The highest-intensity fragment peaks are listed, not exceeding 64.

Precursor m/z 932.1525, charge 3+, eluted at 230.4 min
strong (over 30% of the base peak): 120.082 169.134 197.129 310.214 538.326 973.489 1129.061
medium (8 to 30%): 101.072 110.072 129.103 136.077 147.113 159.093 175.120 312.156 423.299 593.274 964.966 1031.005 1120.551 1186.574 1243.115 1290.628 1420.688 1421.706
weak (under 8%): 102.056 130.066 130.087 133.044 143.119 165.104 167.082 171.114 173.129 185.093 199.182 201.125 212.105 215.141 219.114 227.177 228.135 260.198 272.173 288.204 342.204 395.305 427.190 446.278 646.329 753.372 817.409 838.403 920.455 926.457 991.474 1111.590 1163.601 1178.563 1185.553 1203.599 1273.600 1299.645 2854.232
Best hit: PVILDPVDPTNNVSGDKIC[Carbamidomethyl]WQWLK (prob. 99%)
Theoretical neutral mass: 2793.4160 Da | Intensity explained: 66% | Protein: 2'-5'-oligoadenylate synthase 2 (OAS2, P29728) | Location: 289-312 | Measured neutral mass: 2793.436 Da | Order not fixed by the main ion series: P1-V2, P6-V7, P9-N11, N12-I18, C19-Q21
Peak labels: immonium Q = 101.072, y1-H2O = 129.103, y1-NH3 = 130.087, immonium C(cam) = 133.044, y1 = 147.113, immonium W = 159.093, a2 = 169.134, b2 = 197.129, internal IL-CO = 199.182, internal IL = 227.177, y2 = 260.198, b3 = 310.214, internal DPV = 312.156, internal ILD = 342.204, a4 = 395.305, b4 = 423.299, y3 = 446.278, b5 = 538.326, y13²⁺ = 817.409, y6 = 920.455, y16-NH3²⁺ = 964.966, y16²⁺ = 973.489, y17²⁺ = 1031.005, y19-NH3²⁺ = 1120.551, y19²⁺ = 1129.061, y20²⁺ = 1186.574, y21²⁺ = 1243.115

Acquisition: The sample was prepared from Homo sapiens. Sample details: material: cell line; strain: TYKNU. Proteins were cut into peptides with trypsin. Acquired with HCD fragmentation.